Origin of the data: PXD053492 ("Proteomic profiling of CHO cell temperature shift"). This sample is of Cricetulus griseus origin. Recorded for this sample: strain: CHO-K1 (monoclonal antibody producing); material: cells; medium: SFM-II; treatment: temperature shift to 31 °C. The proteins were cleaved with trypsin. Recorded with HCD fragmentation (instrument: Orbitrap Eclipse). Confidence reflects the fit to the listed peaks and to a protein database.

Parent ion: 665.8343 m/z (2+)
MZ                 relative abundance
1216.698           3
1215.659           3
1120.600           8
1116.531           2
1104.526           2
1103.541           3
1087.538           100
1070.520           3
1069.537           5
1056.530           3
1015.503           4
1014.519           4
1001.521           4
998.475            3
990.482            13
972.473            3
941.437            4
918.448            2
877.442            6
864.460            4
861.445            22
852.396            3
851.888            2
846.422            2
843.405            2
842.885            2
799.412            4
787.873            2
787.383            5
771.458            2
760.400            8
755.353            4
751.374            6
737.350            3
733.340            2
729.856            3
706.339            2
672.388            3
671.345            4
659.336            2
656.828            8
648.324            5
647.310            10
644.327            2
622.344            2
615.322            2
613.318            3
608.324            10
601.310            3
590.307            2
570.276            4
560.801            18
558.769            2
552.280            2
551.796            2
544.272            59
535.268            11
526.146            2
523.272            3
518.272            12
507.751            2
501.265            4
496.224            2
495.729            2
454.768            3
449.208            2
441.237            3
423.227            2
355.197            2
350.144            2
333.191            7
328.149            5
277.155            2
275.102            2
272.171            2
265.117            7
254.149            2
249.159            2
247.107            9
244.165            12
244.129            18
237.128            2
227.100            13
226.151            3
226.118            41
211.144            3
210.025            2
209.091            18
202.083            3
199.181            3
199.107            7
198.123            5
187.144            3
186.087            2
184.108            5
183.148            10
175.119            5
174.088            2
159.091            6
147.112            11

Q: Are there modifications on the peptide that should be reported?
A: No modification to report.

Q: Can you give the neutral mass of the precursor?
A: 1329.654 Da, the result of (m/z minus 1.00728) times 2.

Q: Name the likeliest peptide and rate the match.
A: DKPETLEGQWK
Probability: 99%

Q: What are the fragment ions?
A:
147.112,y1
333.191,y2
518.272,y4
647.310,y5
760.400,y6
861.445,y7
990.482,y8
1087.538,y9
544.272,y9++
608.324,y10++
244.129,b2
998.475,b9
972.473,y8-H2O
1069.537,y9-H2O
1070.520,y9-NH3
535.268,y9-H2O++
226.118,b2-H2O
227.100,b2-NH3
656.828,parent-H2O++
186.087,int GQ
328.149,int PET
355.197,int KPE
570.276,int PETLE
159.091,Imm-W

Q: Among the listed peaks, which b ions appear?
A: b2 and b9.

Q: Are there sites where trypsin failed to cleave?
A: No, none.

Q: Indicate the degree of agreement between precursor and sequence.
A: We calculate m/z 665.8355, so the error is -1.8 ppm.